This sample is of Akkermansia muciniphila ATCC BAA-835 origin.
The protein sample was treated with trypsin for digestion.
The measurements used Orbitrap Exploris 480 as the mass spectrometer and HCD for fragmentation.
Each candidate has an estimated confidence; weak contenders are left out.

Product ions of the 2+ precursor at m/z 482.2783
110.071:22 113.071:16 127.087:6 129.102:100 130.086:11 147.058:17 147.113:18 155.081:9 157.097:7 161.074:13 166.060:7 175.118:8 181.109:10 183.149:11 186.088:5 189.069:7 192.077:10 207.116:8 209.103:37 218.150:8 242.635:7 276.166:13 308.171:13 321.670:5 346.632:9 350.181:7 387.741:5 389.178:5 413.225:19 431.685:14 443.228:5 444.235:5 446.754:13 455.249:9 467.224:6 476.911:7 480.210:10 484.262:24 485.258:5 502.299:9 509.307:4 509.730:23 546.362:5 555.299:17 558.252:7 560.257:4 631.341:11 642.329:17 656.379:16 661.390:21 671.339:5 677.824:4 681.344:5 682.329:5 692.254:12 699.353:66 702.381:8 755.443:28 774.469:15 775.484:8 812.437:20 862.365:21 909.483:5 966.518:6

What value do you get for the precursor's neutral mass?
M = (m/z − 1.00728) × 2 = 962.542 Da.

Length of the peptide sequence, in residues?
Number of residues: 8.

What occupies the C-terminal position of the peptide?
K, that is, lysine.

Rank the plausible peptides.
AHVFSFKK
Certainty: strong, 90%
Alternatives: none found

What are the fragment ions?
129.102 = y1-H2O | 209.103 = b2 | 755.443 = y6 | 110.071 = H immonium | 147.113 = y1 | 656.379 = y5 | 446.754 = y7++ | 308.171 = b3 | 130.086 = y1-NH3 | 181.109 = a2 | 509.307 = y4
Likely co-fragmented peptide: NKEALNAAEANVAK/3 at m/z 481.59, with 218.150 = y2 | 443.228 = b4 | 502.299 = y5 | 631.341 = y6 | 702.381 = y7